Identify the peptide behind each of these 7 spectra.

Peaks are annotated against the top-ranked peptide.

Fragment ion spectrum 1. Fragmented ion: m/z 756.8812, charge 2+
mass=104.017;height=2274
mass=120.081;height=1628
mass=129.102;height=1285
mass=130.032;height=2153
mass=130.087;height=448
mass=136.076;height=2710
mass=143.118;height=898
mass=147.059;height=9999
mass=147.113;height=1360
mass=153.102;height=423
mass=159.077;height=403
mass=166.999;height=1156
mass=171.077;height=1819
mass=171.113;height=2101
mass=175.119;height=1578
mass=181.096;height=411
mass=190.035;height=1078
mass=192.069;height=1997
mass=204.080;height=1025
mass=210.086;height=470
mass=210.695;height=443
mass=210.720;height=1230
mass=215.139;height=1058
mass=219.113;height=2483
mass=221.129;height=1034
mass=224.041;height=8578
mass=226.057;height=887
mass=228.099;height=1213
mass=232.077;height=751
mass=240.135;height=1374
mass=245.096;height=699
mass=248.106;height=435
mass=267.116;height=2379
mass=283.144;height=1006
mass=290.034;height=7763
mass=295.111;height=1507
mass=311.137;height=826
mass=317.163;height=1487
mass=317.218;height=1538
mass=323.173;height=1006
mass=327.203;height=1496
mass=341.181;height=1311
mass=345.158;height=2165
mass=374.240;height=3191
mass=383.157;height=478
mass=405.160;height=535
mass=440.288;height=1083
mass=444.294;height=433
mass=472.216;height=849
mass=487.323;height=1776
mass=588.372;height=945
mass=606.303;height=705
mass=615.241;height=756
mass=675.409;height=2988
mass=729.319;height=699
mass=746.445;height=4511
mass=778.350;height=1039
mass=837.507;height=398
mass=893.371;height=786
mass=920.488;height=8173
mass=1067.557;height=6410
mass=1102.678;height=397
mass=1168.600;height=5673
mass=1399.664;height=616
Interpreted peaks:
147.113  y1 +K
317.218  y3 +GL
374.240  y4 +G
487.323  y5 +L
588.372  y6 +T
675.409  y7 +S
746.445  y8 +A
920.488  y9 +C[+71.0371]
1067.557  y10 +F
1168.600  y11 +T
1399.664  y13 +GC[+71.0371]
171.113  b2 +IG
345.158  b3 +C[+71.0371]
129.102  y1-H2O
130.087  y1-NH3
153.102  b2-H2O
143.118  a2
317.163  a3
120.081  immonium F
Hits:
1. IGC[+71.0371]TFC[+71.0371]ASTLGGLK	strong, 90%

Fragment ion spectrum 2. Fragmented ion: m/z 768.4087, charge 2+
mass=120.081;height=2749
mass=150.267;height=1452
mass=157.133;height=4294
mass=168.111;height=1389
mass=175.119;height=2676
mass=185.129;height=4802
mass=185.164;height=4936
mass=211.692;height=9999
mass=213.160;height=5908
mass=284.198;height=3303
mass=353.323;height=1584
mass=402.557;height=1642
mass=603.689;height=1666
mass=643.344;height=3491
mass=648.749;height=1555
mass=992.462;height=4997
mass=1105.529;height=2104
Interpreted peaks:
175.119  y1 +R
643.344  y5
992.462  y8 +DSF
213.160  b2 +VL
284.198  b3 +A
185.164  a2
157.133  internal LA-CO
185.129  internal LA
120.081  immonium F
Hits:
1. VLAFIDSFPEIER	strong, 90%
Molecular formula: C72H110N16O21; Bonds covered: 5 of 12

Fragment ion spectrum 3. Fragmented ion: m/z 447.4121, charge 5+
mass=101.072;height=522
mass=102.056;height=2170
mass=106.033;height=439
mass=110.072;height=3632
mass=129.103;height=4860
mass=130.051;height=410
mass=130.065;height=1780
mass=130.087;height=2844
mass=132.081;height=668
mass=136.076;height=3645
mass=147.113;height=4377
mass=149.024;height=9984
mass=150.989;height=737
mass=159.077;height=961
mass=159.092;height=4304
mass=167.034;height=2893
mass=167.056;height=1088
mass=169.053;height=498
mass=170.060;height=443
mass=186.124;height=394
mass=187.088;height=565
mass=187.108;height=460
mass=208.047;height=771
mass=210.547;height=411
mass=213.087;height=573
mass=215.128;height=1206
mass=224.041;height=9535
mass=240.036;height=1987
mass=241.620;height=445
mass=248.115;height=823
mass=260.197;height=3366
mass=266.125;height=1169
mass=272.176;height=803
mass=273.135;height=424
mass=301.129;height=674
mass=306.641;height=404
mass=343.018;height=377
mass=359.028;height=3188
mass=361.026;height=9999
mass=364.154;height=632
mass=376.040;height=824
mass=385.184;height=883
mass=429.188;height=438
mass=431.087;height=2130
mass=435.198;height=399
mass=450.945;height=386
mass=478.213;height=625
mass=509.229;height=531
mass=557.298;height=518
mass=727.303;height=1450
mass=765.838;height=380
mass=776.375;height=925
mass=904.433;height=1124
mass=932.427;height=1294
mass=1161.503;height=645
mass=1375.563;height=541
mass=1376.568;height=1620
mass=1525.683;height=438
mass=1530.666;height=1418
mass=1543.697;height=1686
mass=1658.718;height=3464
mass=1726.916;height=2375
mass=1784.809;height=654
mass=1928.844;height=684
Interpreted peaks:
147.113  y1 +K
260.197  y2 +L
266.125  b3 +GAH
429.188  b4 +Y
385.184  b7 2+ +KPD
932.427  b8 +Y
1543.697  b13
1658.718  b14 +D
129.103  y1-H2O
130.087  y1-NH3
215.128  y3-NH3 2+
248.115  b3-H2O
1525.683  b13-H2O
101.072  a2
904.433  a8
727.303  internal PERNDD
102.056  immonium E
110.072  immonium H
136.076  immonium Y
159.092  immonium W
Hits:
1. GAHYKPDYPERNDDEWLK	strong, 90%
Molecular formula: C100H141N27O32; Bonds covered: 8 of 17

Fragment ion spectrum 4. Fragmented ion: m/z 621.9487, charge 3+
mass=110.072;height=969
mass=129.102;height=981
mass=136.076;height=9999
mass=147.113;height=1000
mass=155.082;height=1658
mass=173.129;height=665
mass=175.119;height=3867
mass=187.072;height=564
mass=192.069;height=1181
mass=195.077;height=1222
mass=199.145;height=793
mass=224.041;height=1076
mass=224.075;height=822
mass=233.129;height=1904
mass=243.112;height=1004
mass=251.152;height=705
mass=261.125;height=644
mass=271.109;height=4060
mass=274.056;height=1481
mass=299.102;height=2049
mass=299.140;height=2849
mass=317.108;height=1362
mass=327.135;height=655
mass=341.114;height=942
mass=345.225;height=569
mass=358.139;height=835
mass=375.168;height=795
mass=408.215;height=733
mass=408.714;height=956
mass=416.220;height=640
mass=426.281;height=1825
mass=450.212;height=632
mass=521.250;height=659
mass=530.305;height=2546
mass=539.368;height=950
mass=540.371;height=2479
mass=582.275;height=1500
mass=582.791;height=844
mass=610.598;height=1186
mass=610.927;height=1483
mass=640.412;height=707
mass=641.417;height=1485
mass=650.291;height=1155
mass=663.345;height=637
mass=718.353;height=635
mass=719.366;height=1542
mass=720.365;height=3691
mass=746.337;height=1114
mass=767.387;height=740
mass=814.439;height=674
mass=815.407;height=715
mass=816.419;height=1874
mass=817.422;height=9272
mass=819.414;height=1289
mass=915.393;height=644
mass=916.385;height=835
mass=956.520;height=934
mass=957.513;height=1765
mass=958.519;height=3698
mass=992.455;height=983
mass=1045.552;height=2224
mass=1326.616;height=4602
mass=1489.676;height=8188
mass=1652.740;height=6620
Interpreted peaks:
175.119  y1 +R
450.212  y3 +TC[+71.0371]
521.250  y4 +A
261.125  y4 2+
650.291  y5 +E
582.275  y9 2+
1326.616  y10 +Y
1489.676  y11 +Y
1652.740  y12 +Y
375.168  b3 +NPY
195.077  b2-NH3
358.139  b3-NH3
136.076  immonium Y
Hits:
1. NPYYYLREDEATC[+71.0371]R	strong, 90%

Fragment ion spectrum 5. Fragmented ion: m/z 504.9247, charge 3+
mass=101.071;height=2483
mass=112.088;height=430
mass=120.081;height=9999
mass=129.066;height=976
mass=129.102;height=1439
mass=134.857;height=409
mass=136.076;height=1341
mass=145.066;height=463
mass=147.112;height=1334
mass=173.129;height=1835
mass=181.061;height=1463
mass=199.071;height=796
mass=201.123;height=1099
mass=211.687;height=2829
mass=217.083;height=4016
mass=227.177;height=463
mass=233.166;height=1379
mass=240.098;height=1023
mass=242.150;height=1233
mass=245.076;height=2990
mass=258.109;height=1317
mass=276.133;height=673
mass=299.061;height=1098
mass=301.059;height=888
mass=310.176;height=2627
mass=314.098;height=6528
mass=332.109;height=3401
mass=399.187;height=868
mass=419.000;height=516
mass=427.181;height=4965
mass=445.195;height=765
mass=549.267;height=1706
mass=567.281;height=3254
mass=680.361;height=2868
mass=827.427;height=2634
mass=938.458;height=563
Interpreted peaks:
147.112  y1 +K
310.176  y2 +Y
567.281  y4 +EQ
680.361  y5 +I
827.427  y6 +F
245.076  b2 +DE
332.109  b3 +S
445.195  b4 +I
129.102  y1-H2O
549.267  y4-H2O
938.458  y7-NH3
314.098  b3-H2O
427.181  b4-H2O
217.083  a2
173.129  internal SI-CO
201.123  internal SI
227.177  internal II
240.098  internal EQ-H2O
242.150  internal IQ
258.109  internal EQ
276.133  internal QF
101.071  immonium Q
120.081  immonium F
136.076  immonium Y
Hits:
1. DESIIQFIEQYK	very strong, 99%
Molecular formula: C69H105N15O23; Bonds covered: 8 of 11

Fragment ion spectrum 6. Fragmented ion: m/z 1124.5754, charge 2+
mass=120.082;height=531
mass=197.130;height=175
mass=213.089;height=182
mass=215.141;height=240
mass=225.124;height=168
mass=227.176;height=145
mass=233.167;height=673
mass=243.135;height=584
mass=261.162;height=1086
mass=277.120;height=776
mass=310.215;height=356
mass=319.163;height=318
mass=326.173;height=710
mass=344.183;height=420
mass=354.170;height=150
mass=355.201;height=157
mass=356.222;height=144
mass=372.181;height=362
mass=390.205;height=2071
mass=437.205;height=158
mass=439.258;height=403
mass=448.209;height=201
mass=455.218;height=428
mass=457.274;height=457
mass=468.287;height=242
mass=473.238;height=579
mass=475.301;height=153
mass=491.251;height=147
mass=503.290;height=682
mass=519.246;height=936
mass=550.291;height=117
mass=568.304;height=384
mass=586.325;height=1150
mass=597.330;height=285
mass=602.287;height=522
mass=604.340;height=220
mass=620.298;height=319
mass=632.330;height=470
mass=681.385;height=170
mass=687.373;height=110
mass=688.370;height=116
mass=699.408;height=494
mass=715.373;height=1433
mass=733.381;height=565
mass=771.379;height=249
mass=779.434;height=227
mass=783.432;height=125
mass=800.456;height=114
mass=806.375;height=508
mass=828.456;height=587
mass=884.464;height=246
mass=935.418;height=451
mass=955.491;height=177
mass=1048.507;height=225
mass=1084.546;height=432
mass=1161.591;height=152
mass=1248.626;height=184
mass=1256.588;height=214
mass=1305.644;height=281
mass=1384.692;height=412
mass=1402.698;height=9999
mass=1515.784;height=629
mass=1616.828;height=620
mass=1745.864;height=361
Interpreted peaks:
319.163  y3 +GDK
448.209  y4 +E
519.246  y5 +A
806.375  y7 +C[+71.0371]I
935.418  y8 +E
1048.507  y9 +I
1161.591  y10 +L
1248.626  y11 +S
1305.644  y12 +G
1402.698  y13 +P
1515.784  y14 +I
1745.864  y16 +ET
261.162  b2 +LF
390.205  b3 +E
503.290  b4 +L
632.330  b5 +E
733.381  b6 +T
1616.828  b14
1384.692  y13-H2O
715.373  b6-H2O
828.456  b7-H2O
233.167  a2
604.340  a5
197.130  internal TI-H2O
215.141  internal TI
225.124  internal EL-H2O
227.176  internal LI
243.135  internal EL
277.120  internal FE
326.173  internal LET-H2O
344.183  internal LET
354.170  internal ELE-H2O
355.201  internal IPGS
356.222  internal LIE
372.181  internal ELE
468.287  internal PGSLI
597.330  internal PGSLIE
120.082  immonium F
Hits:
1. LFELETIPGSLIEC[+71.0371]IAEGDK	strong, 90%

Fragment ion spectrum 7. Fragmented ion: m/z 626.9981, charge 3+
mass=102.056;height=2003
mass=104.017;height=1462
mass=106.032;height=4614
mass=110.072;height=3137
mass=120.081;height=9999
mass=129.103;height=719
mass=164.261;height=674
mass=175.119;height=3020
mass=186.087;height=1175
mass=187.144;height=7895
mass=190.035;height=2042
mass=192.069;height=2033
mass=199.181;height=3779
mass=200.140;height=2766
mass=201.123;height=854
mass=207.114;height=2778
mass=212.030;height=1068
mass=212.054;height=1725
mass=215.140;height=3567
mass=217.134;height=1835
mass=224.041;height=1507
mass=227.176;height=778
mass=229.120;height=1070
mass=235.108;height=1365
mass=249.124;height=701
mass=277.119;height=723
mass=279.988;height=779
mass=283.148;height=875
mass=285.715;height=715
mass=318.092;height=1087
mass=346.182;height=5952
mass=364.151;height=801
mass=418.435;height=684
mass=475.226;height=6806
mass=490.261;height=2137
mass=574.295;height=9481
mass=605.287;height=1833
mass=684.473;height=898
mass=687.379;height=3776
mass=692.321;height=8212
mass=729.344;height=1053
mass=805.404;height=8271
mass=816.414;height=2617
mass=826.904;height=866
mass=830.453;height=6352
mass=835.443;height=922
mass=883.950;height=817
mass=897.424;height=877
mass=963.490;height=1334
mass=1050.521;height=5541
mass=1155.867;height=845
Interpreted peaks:
175.119  y1 +R
490.261  y4 +DVT
605.287  y5 +D
692.321  y6 +S
805.404  y7 +I
826.904  y14 2+
227.176  b2 +II
830.453  b7
199.181  a2
318.092  internal SDD
102.056  immonium E
120.081  immonium F
Hits:
1. IIGRFENPFISDDVTR	strong, 90%
Molecular formula: C84H131N23O26; Bonds covered: 7 of 15

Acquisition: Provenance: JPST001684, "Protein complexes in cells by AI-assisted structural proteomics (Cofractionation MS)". Sample origin: Bacillus subtilis subsp. subtilis str. 168. The enzyme used for digestion was trypsin. These spectra were measured on Q Exactive.